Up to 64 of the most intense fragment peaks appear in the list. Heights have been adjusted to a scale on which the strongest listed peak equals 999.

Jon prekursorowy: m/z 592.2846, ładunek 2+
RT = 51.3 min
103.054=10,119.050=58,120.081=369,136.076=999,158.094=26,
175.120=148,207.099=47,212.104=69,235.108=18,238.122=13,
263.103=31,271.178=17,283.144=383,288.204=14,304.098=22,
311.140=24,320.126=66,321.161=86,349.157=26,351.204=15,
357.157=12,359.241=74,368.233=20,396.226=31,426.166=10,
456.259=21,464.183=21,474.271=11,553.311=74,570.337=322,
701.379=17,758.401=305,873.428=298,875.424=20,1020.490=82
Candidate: YFDGMPNALR
Confidence: very strong, 99%
Molecular formula: C53H78N14O15S | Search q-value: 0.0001 | Protein: Flagellar filament outer layer protein FlaA (HMPREF9195_00014, A0AA87NNU0) | Residues: 65-74 | Observed mass: 1182.555 Da
Interpreted peaks:
120.081  immonium F
136.076  immonium Y
158.094  y1-NH3
175.120  y1
212.104  int(PN)
235.108  int(FD-CO)
263.103  int(FD)
271.178  y2-NH3
283.144  a2
288.204  y2
304.098  int(DGM)
311.140  b2
320.126  int(FDG)
359.241  y3
396.226  int(PNAL)
426.166  b3
456.259  y4-NH3
553.311  y5-NH3
570.337  y5
701.379  y6
758.401  y7
873.428  y8
1020.490  y9

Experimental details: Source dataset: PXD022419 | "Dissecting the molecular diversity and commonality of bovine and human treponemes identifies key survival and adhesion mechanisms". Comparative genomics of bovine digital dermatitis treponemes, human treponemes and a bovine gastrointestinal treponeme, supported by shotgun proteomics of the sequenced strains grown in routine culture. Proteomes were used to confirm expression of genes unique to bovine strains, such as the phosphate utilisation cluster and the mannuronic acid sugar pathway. Sample details: organism: Treponema sp. T19; material: cell pellet. The digest was prepared with trypsin. Note that the instrument was Q Exactive.